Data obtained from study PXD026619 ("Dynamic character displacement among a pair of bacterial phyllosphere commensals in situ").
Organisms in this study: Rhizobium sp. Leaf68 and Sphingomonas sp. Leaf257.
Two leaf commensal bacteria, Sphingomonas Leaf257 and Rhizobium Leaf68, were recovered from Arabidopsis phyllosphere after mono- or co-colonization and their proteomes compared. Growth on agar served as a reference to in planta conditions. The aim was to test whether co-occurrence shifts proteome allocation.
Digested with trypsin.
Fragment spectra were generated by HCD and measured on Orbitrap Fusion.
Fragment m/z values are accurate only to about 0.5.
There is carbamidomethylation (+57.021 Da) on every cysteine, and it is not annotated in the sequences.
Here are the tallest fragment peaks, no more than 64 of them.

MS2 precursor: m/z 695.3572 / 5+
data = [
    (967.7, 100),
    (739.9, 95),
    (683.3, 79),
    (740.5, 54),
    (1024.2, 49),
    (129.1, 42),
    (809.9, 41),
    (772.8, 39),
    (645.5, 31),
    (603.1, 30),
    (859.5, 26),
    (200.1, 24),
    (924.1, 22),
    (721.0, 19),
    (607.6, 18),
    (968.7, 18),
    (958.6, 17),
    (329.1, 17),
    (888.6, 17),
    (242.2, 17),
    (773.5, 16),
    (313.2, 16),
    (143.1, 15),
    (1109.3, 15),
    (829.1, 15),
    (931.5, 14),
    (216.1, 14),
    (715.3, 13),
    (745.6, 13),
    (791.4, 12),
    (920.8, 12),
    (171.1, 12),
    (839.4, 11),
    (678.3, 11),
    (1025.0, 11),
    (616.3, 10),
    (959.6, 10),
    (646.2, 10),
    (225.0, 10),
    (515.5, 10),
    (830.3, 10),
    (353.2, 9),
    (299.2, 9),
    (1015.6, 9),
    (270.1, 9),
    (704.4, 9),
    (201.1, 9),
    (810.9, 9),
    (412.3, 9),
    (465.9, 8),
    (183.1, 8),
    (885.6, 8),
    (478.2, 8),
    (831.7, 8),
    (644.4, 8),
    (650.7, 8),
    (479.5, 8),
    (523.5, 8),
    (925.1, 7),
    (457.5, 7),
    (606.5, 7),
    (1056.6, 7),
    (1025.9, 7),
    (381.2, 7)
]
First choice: SKPVSGSSEVAQVGIISANGDREVGEKIAEAMEK, almost certain
PTMs: none | Precursor mass error: -0.5 ppm | Bond coverage: 19 of 33 | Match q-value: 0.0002 | Source protein: Chaperonin GroEL (groL, A0ABU5LUD5) | Observed mass: 3471.750 Da | Residues whose order the peaks leave open: S1-K2, S5-E9, N19-D21, R22-E23, V24-K27, A31-K34
Peak labels:
ion	m/z
y4	478.2
y5	607.6
y6	678.3
y7	791.4
y11++	603.1
y13++	745.6
y16++	888.6
y17++	924.1
y18++	967.7
y18+++	645.5
y19++	1024.2
y19+++	683.3
y20+++	721.0
y21++	1109.3
y21+++	739.9
y22+++	772.8
y24+++	839.4
b2	216.1
b3	313.2
b4	412.3
b9	859.5
b10	958.6
b11++	515.5
y1-H2O	129.1
b10 isotope	959.6